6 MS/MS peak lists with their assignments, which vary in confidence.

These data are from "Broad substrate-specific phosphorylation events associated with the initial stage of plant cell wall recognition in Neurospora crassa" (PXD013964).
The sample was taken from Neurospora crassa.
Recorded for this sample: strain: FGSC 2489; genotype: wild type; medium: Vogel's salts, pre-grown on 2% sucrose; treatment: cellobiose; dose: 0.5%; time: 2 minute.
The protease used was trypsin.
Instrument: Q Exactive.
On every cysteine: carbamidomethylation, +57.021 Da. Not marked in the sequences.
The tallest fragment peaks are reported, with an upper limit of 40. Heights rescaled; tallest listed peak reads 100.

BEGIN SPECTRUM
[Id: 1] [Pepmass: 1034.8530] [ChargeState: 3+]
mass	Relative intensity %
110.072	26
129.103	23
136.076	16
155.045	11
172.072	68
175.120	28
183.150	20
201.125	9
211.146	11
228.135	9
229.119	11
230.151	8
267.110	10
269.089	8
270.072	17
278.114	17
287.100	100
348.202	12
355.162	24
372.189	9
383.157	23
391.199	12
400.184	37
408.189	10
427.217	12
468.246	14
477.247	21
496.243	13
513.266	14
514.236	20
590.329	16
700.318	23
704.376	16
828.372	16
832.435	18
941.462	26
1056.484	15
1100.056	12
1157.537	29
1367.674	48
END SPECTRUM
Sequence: NGDLLYNIPIHELNQPITDLQWSHDR picked at isotope +1 (0.90); else NGDLLYN(deam)IPIHELNQPITDLQWSHDR (0.10)
Either deamidation, or the instrument picked a heavier isotope.
Modifications: none
Chemical formula: C138H209N39O43
Explained intensity: 88%
Backbone bonds with an ion: 13 of 25
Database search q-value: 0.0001
Interpreted peaks, assuming the first: y1+ +R at 175.120; y4+ +SHD at 514.236; y5+ +W at 700.318; y6+ +Q at 828.372; y7+ +L at 941.462; y8+ +D at 1056.484; y9+ +T at 1157.537; y11+ +PI at 1367.674; y18++ at 1100.056; b2+ +NG at 172.072; b3+ +D at 287.100; b4+ +L at 400.184; b5+ +L at 513.266; b2-NH3+ at 155.045; b3-H2O+ at 269.089; b3-NH3+ at 270.072; b4-NH3+ at 383.157; b5-NH3+ at 496.243; a4+ at 372.189; internal IP-CO at 183.150; internal DL-CO at 201.125; internal IP at 211.146; internal NI at 228.135; internal DL at 229.119; internal HE at 267.110; internal YN at 278.114; internal PIH at 348.202; internal LYN at 391.199; internal PITD at 427.217; internal PIHE at 477.247; internal PIHEL at 590.329; internal PIHELN at 704.376; imm H at 110.072; imm Y at 136.076

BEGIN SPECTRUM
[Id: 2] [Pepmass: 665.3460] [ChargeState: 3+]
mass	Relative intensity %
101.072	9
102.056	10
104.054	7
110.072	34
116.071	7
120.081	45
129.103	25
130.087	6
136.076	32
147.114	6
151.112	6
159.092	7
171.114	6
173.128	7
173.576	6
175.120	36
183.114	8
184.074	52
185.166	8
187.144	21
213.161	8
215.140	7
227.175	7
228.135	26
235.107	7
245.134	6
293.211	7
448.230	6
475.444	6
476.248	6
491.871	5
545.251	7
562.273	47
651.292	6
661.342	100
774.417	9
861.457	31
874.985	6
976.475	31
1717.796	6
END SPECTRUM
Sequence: GAVQYALTTLDSIVNW(ox)AR (0.40)
Interpreted peaks: y1+ +R at 175.120; y3+ +W(ox)A at 448.230; y4+ +N at 562.273; y5+ +V at 661.342; y6+ +I at 774.417; y7+ +S at 861.457; y8+ +D at 976.475; b3+ +GAV at 228.135; y4-NH3+ at 545.251; a2+ at 101.072; internal AV at 171.114; internal IV-CO at 185.166; internal LT-CO at 187.144; internal IV at 213.161; internal LT at 215.140; internal YA at 235.107; internal QYAL at 476.248; imm Y at 136.076; imm W at 159.092

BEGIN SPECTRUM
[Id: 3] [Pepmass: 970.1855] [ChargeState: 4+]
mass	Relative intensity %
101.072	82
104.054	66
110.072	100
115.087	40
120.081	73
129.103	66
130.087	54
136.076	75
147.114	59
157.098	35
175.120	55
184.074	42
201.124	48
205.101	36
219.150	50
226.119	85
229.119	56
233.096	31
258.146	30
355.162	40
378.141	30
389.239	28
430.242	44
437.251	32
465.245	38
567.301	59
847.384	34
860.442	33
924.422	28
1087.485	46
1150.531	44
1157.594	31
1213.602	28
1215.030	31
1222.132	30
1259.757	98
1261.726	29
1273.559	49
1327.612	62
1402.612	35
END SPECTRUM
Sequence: N(deam)GQGMLYVTMQPQEGLSLDQFHEWYNNEHGPTR (0.75); else NGQGMLYVTMQPQEGLSLDQFHEWYNNEHGPTR picked at isotope +1 (0.05)
Either deamidation, or the instrument picked a heavier isotope.
Interpreted peaks, assuming the first: y1+ +R at 175.120; y4+ +GPT at 430.242; y5+ +H at 567.301; y8+ +NNE at 924.422; y9+ +Y at 1087.485; y10+ +W at 1273.559; y11+ +E at 1402.612; y19++ at 1150.531; y20++ +E at 1215.030; y22++ +PQ at 1327.612; internal GLS at 258.146; internal PQE at 355.162; imm Q at 101.072; imm M at 104.054; imm H at 110.072; imm F at 120.081; imm Y at 136.076

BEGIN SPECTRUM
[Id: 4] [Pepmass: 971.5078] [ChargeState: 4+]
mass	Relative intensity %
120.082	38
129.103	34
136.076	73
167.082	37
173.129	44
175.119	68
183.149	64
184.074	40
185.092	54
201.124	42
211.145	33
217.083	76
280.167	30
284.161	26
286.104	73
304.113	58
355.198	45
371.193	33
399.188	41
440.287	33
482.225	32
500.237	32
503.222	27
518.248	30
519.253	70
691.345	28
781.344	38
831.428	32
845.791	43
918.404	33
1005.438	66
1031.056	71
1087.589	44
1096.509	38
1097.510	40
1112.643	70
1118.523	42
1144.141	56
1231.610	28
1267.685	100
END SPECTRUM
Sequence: TDSLTPSLGITFDPIQRPGVSNLLQLLSHFDTQDR picked at isotope +1 (0.90)
Modifications: none
Chemical formula: C171H273N47O56
Explained intensity: 61%
Backbone bonds with an ion: 11 of 34
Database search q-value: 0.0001
Interpreted peaks: y1+ +R at 175.119; y4+ +TQD at 519.253; y6+ +FD at 781.344; y7+ +H at 918.404; y8+ +S at 1005.438; y8++ at 503.222; y9+ +L at 1118.523; y10+ +L at 1231.610; y22++ at 1267.685; b2+ +TD at 217.083; b3+ +S at 304.113; b5+ +LT at 518.248; b3-H2O+ at 286.104; b4-H2O+ at 399.188; b5-H2O+ at 500.237; internal PS-H2O at 167.082; internal SL-CO at 173.129; internal PI-CO at 183.149; internal PS at 185.092; internal SL at 201.124; internal PI at 211.145; internal PSLG at 355.198; imm F at 120.082

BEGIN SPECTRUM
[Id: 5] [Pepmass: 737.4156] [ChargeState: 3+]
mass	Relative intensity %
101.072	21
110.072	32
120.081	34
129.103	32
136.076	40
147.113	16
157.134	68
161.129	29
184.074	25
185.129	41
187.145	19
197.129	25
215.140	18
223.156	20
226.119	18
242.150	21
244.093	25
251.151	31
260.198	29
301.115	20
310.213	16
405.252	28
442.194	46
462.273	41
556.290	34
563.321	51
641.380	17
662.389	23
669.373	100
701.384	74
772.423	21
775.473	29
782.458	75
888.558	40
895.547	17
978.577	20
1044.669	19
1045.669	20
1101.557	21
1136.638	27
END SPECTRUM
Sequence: no peptide assigned

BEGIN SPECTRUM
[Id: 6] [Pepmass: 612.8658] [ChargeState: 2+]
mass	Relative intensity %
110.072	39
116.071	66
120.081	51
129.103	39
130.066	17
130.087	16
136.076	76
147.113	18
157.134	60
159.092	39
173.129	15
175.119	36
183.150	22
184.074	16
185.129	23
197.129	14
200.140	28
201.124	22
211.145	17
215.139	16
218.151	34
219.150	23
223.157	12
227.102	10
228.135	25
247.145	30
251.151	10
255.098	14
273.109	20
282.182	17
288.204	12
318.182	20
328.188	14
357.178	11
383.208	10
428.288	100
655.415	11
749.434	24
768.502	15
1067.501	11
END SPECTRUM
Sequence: ALE(me)EINIPIAK (0.85)
Modifications: methylation on E3
Chemical formula: C56H97N13O17
Explained intensity: 39%
Backbone bonds with an ion: 7 of 10
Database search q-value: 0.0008
Interpreted peaks: y1+ +K at 147.113; y2+ +A at 218.151; y4+ +PI at 428.288; y6+ +NI at 655.415; y7+ +I at 768.502; b2+ +AL at 185.129; b3+ +E(me) at 328.188; y1-H2O+ at 129.103; y1-NH3+ at 130.087; y2-H2O+ at 200.140; y2-NH3+ at 201.124; a2+ at 157.134; internal PIA at 282.182; internal EIN at 357.178